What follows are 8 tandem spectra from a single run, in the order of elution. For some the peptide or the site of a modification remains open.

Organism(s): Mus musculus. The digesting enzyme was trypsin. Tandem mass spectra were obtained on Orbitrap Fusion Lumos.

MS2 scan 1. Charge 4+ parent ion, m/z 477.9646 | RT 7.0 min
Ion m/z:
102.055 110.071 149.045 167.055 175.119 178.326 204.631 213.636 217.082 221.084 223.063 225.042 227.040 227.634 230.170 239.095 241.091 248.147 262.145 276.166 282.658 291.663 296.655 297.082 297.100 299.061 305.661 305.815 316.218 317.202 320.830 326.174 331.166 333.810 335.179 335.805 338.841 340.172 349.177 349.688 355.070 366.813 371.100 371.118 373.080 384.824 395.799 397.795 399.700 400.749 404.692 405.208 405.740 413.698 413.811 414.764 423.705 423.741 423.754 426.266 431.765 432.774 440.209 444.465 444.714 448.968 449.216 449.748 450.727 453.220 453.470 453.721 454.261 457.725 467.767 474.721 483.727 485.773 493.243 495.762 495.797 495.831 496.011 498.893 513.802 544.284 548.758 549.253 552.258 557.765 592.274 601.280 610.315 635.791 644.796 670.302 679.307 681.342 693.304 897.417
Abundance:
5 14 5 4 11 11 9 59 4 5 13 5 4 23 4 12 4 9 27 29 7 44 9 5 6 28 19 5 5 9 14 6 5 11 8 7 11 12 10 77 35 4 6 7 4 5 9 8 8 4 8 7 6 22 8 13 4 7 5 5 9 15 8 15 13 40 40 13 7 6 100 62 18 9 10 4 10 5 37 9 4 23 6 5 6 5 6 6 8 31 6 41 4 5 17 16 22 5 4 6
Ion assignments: 175.119 -> y1 | 276.166 -> y2 | 405.208 -> y3 | 349.688 -> y5++ | 457.725 -> y7++ | 493.243 -> y8++ | 557.765 -> y9++ | 601.280 -> y10++ | 644.796 -> y11++ | 317.202 -> b1 | 454.261 -> b2 | 227.634 -> b2++ | 544.284 -> y4-NH3 | 681.342 -> y5-NH3 | 548.758 -> y9-H2O++ | 549.253 -> y9-NH3++ | 592.274 -> y10-H2O++ | 635.791 -> y11-H2O++ | 679.307 -> y12-H3PO4++ | 262.145 -> b3-H3PO4++ | 610.315 -> b4-H3PO4 | 305.661 -> b4-H3PO4++ | 349.177 -> b5-H3PO4++ | 413.698 -> b6-H3PO4++ | 897.417 -> b7-H3PO4 | 449.216 -> b7-H3PO4++ | 426.266 -> a2 | 453.470 -> p-H3PO4++++ | 217.082 -> SE internal | 102.055 -> Imm-E | 110.071 -> Imm-H | 230.170 -> tag ion | 453.721 -> p-H3PO4++++ M+1
Peptide: (+229.16)-SHS(+79.97)SSEASEHRETR
Confidence: 0.75
Runners-up: (+229.16)-SHSS(+79.97)SEASEHRETR [0.15]; (+229.16)-SHSSS(+79.97)EASEHRETR [0.05]
Too few site-determining ions to place the modification firmly.
From protein: AHNAK nucleoprotein 2 (Ahnak2, A0A7N9VR94) | Organism: Mus musculus

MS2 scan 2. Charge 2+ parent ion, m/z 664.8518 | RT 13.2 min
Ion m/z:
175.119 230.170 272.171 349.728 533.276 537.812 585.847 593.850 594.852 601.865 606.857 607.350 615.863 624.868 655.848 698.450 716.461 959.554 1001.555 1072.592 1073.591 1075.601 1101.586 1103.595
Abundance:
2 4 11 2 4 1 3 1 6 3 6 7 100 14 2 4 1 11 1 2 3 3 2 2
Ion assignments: 175.119 -> y1 | 272.171 -> y2 | 533.276 -> b3 | 698.450 -> y4-H3PO4 | 349.728 -> y4-H3PO4++ | 959.554 -> b5-H3PO4 | 615.863 -> p-H3PO4++ | 655.848 -> p-H2O++ | 230.170 -> tag ion
Peptide: (+229.16)-TSDK(+229.16)S(+79.97)PR
Confidence: 0.98
Modifications: a TMT 6/10/11-plex tag on the N-terminus, a TMT 6/10/11-plex tag on K4 and phosphorylation on S5 | Formula: C47[13C]8H96N13[15N]2O20P | Monoisotopic mass: 1327.6903 Da | Precursor mass error: -0.9 ppm | From protein: Synaptophysin-like protein 2 (Sypl2, O89104) | Organism: Mus musculus

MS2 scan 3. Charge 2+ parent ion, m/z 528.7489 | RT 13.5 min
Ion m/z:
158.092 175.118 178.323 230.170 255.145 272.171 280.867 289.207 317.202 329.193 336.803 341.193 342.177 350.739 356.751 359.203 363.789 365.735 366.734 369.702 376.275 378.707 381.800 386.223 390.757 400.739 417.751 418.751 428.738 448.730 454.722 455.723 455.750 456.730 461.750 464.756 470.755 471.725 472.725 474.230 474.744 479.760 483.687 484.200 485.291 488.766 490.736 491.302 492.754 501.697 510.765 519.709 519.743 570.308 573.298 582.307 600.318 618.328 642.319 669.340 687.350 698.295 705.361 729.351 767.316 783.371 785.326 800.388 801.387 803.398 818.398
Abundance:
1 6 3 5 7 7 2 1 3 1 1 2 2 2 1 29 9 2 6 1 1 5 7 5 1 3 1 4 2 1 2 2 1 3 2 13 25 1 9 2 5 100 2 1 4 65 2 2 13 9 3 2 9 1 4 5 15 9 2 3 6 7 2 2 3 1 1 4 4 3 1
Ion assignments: 175.118 -> y1 | 272.171 -> y2 | 359.203 -> y3 | 474.230 -> y4 | 573.298 -> y5 | 317.202 -> b1 | 484.200 -> b2 | 698.295 -> b4 | 785.326 -> b5 | 158.092 -> y1-NH3 | 255.145 -> y2-NH3 | 341.193 -> y3-H2O | 342.177 -> y3-NH3 | 642.319 -> y6-H3PO4 | 386.223 -> b2-H3PO4 | 485.291 -> b3-H3PO4 | 600.318 -> b4-H3PO4 | 687.350 -> b5-H3PO4 | 767.316 -> b5-H2O | 289.207 -> a1 | 479.760 -> p-H3PO4++ | 519.743 -> p-H2O++ | 230.170 -> tag ion
Peptide: (+229.16)-SS(+79.97)VDSPR
Confidence: 0.98
Modifications: a TMT 6/10/11-plex tag on the N-terminus and phosphorylation on S2 | Formula: C37[13C]4H71N11[15N]O18P | Monoisotopic mass: 1055.4851 Da | Precursor mass error: -1.8 ppm | From protein: Vinexin (Sorbs3, Q9R1Z8) | Organism: Mus musculus

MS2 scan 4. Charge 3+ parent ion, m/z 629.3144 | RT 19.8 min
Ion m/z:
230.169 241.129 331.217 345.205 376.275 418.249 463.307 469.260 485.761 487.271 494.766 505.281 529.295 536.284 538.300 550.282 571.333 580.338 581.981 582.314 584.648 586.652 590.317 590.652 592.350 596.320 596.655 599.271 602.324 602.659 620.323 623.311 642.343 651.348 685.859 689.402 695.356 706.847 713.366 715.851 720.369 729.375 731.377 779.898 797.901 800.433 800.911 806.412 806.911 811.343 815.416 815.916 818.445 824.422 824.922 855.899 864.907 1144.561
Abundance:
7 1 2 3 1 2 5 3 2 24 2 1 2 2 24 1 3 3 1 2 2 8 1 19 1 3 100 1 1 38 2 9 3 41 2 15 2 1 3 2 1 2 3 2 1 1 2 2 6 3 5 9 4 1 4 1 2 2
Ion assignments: 376.275 -> y1 | 463.307 -> y2 | 592.350 -> y3 | 689.402 -> y4 | 345.205 -> y4++ | 818.445 -> y5 | 538.300 -> y7++ | 651.348 -> y9++ | 331.217 -> b1 | 418.249 -> b2 | 811.343 -> b5 | 599.271 -> b8++ | 800.433 -> y5-H2O | 529.295 -> y7-H2O++ | 642.343 -> y9-H2O++ | 685.859 -> y10-H3PO4++ | 729.375 -> y11-H3PO4++ | 487.271 -> b3-H3PO4 | 713.366 -> b5-H3PO4 | 485.761 -> b7-H3PO4++ | 550.282 -> b8-H3PO4++ | 706.847 -> b11-H3PO4++ | 596.655 -> p-H3PO4+++ | 623.311 -> p-H2O+++ | 230.169 -> tag ion
Peptide: (+229.16)-TSS(+79.97)PETREPESK(+229.16)
Confidence: 0.80
Runners-up: (+229.16)-TSSPET(+79.97)REPESK(+229.16) [0.20]
Too few site-determining ions to place the modification firmly.
From protein: Symplekin (Sympk, Q80X82) | Organism: Mus musculus

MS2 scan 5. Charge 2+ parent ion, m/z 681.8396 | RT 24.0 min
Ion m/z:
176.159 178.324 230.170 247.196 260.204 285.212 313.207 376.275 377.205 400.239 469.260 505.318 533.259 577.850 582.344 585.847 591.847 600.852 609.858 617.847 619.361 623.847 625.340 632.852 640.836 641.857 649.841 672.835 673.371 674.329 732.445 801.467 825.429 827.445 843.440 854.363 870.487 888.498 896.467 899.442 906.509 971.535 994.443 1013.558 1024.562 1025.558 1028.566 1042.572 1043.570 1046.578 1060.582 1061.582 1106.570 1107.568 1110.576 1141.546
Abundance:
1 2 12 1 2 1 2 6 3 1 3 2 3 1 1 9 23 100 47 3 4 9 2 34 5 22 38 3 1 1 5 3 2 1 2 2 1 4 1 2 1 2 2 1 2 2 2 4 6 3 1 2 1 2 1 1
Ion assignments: 376.275 -> y1 | 505.318 -> y2 | 619.361 -> y3 | 732.445 -> y4 | 899.442 -> y5 | 377.205 -> b1 | 801.467 -> y5-H3PO4 | 888.498 -> y6-H3PO4 | 400.239 -> b2-CH4SO | 533.259 -> b3-H3PO4 | 632.852 -> p-H3PO4++ | 649.841 -> p-CH4SO++ | 672.835 -> p-H2O++ | 230.170 -> tag ion
Peptide: (+229.16)-M(+15.99)SS(+79.97)LNEK(+229.16)
Confidence: 0.95
Runners-up: (+229.16)-M(+15.99)S(+79.97)SLNEK(+229.16) [0.05]
Too few site-determining ions to place the modification firmly.
Modifications: a TMT 6/10/11-plex tag on the N-terminus, oxidation on M1, phosphorylation on S3 and a TMT 6/10/11-plex tag on K7 | Formula: C48[13C]8H98N11[15N]2O21PS | Monoisotopic mass: 1361.6668 Da | Precursor mass error: -1.6 ppm | From protein: Chemerin-like receptor 1 (Cmklr1, P97468) | Organism: Mus musculus

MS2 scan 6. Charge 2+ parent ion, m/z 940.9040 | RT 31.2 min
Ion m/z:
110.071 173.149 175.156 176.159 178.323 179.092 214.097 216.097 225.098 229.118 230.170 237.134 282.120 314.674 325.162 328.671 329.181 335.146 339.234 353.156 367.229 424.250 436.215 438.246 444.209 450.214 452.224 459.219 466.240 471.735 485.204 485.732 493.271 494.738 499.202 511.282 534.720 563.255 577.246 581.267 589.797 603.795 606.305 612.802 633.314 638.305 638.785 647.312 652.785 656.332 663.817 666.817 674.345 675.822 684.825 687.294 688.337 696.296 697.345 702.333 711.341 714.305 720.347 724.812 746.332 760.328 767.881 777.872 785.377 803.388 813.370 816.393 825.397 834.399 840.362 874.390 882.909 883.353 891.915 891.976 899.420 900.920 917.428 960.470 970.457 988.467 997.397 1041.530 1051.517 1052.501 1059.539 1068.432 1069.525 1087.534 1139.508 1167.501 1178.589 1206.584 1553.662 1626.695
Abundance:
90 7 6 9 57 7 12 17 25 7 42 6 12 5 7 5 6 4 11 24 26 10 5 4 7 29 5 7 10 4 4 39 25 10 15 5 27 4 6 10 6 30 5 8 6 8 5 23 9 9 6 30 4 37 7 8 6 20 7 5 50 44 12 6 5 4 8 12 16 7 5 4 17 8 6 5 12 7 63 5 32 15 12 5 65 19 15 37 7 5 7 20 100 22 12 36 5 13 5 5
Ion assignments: 577.246 -> y6 | 714.305 -> y7 | 813.370 -> y8 | 367.229 -> b1 | 424.250 -> b2 | 883.353 -> b5 | 997.397 -> b6 | 1068.432 -> b7 | 534.720 -> b7++ | 1167.501 -> b8 | 652.785 -> b9++ | 696.296 -> b10++ | 724.812 -> b11++ | 760.328 -> b12++ | 874.390 -> b14++ | 493.271 -> b3-H3PO4 | 656.332 -> b4-H3PO4 | 785.377 -> b5-H3PO4 | 899.420 -> b6-H3PO4 | 970.457 -> b7-H3PO4 | 485.732 -> b7-H3PO4++ | 1069.525 -> b8-H3PO4 | 1206.584 -> b9-H3PO4 | 603.795 -> b9-H3PO4++ | 647.312 -> b10-H3PO4++ | 687.294 -> b10-H2O++ | 675.822 -> b11-H3PO4++ | 711.341 -> b12-H3PO4++ | 767.881 -> b13-H3PO4++ | 825.397 -> b14-H3PO4++ | 339.234 -> a1 | 563.255 -> a3 | 1139.508 -> a8 | 891.915 -> p-H3PO4++ | 216.097 -> SGA internal | 225.098 -> HS internal | 229.118 -> LD internal | 237.134 -> VH internal | 282.120 -> HSG internal | 329.181 -> SGAL internal | 353.156 -> HSGA internal | 110.071 -> Imm-H | 230.170 -> tag ion
Peptide: (+229.16)-HGS(+79.97)YENAVHSGALDD
Confidence: 0.99
Modifications: a TMT 6/10/11-plex tag on the N-terminus and phosphorylation on S3 | Formula: C73[13C]4H115N21[15N]O31P | Monoisotopic mass: 1879.7941 Da | Precursor mass error: -0.3 ppm | From protein: T-complex protein 1 subunit alpha (Tcp1, P11983) | Organism: Mus musculus

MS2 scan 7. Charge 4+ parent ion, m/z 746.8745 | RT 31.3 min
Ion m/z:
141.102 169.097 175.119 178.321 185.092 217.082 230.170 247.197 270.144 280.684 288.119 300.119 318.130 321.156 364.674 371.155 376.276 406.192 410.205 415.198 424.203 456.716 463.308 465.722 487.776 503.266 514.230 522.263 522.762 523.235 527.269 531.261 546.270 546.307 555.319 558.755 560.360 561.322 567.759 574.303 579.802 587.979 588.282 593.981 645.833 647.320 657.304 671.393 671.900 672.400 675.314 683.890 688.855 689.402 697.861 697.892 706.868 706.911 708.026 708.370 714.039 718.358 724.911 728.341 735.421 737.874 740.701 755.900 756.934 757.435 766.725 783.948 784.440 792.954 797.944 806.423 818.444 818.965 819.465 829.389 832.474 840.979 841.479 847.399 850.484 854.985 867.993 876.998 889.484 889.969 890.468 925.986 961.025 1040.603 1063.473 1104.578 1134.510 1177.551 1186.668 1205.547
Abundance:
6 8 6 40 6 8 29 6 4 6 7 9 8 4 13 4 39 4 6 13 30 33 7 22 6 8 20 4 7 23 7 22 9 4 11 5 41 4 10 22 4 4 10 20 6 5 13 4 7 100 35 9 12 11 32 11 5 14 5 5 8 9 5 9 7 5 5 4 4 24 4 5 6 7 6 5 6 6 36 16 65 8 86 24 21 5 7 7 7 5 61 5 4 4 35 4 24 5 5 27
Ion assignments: 376.276 -> y1 | 463.308 -> y2 | 560.360 -> y3 | 280.684 -> y3++ | 689.402 -> y4 | 818.444 -> y5 | 889.484 -> y6 | 672.400 -> y8++ | 755.900 -> y9++ | 806.423 -> y10++ | 890.468 -> y12++ | 593.981 -> y12+++ | 925.986 -> y13++ | 531.261 -> b3 | 588.282 -> b4 | 675.314 -> b5 | 847.399 -> b7 | 1063.473 -> b9 | 1134.510 -> b10 | 1205.547 -> b11 | 671.393 -> y4-H2O | 706.911 -> y9-H3PO4++ | 757.435 -> y10-H3PO4++ | 792.954 -> y11-H3PO4++ | 841.479 -> y12-H3PO4++ | 876.998 -> y13-H3PO4++ | 657.304 -> b5-H2O | 728.341 -> b6-H2O | 829.389 -> b7-H2O | 503.266 -> a3 | 647.320 -> a5 | 1177.551 -> a11 | 141.102 -> AP-CO internal | 169.097 -> AP internal | 185.092 -> PS internal | 217.082 -> TD internal | 270.144 -> PAT internal | 288.119 -> TDA internal | 300.119 -> TTD-H2O internal | 318.130 -> TTD internal | 784.440 -> PK(+229.16)AEE internal | 230.170 -> tag ion
Peptide: (+229.16)-EGDGSATTDAAPATS(+79.97)PK(+229.16)AEEPSK(+229.16)
Confidence: 0.99
Modifications: a TMT 6/10/11-plex tag on the N-terminus, phosphorylation on S15, a TMT 6/10/11-plex tag on K17 and a TMT 6/10/11-plex tag on K23 | Formula: C114[13C]12H206N28[15N]3O49P | Monoisotopic mass: 2983.4632 Da | Precursor mass error: +1.9 ppm | From protein: Neuromodulin (Gap43, P06837) | Organism: Mus musculus

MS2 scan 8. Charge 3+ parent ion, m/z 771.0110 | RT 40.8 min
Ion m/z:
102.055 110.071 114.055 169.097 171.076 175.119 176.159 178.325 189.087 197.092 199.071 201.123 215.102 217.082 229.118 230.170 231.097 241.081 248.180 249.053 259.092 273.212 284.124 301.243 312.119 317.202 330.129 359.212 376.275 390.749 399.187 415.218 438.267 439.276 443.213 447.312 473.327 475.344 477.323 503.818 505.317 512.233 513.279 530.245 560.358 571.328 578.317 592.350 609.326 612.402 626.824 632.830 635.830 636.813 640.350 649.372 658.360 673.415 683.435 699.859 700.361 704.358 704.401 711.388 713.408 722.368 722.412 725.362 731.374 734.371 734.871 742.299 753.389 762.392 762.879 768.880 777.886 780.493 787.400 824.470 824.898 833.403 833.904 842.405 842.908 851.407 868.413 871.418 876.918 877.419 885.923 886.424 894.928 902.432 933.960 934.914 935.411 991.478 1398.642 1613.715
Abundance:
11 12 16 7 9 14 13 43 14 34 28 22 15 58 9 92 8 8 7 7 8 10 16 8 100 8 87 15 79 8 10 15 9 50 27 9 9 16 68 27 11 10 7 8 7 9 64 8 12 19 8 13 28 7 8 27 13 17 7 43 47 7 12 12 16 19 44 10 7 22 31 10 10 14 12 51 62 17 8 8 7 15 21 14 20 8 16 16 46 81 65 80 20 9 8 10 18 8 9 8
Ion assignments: 376.275 -> y1 | 477.323 -> y2 | 592.350 -> y3 | 649.372 -> y4 | 503.818 -> y5++ | 578.317 -> y6++ | 635.830 -> y7++ | 699.859 -> y9++ | 934.914 -> y13++ | 114.055 -> b1 | 215.102 -> b2 | 330.129 -> b3 | 443.213 -> b4 | 530.245 -> b5 | 626.824 -> y7-H2O++ | 734.371 -> y10-H3PO4++ | 777.886 -> y11-H3PO4++ | 842.405 -> y12-H3PO4++ | 885.923 -> y13-H3PO4++ | 197.092 -> b2-H2O | 312.119 -> b3-H2O | 512.233 -> b5-H2O | 415.218 -> a4 | 102.055 -> Imm-E | 230.170 -> tag ion | 700.361 -> y9++ M+1 | 734.871 -> y10-H3PO4++ M+1 | 842.908 -> y12-H3PO4++ M+1 | 886.424 -> y13-H3PO4++ M+1 | 935.411 -> y13++ M+1
Peptide: (+42.01)-ATDISESS(+79.97)GADC(+45.99)K(+229.16)GDTK(+229.16)
Confidence: 0.90
Runners-up: (+42.01)-ATDISES(+79.97)SGADC(+45.99)K(+229.16)GDTK(+229.16) [0.05]
Too few site-determining ions to place the modification firmly.
Modifications: acetylation on the N-terminus, phosphorylation on S8, methylthio (MMTS) blocking on C12, a TMT 6/10/11-plex tag on K13 and a TMT 6/10/11-plex tag on K17 | Formula: C84[13C]8H154N21[15N]2O39PS2 | Monoisotopic mass: 2310.0162 Da | Precursor mass error: -2.2 ppm | From protein: Density-regulated protein (Denr, Q9CQJ6) | Organism: Mus musculus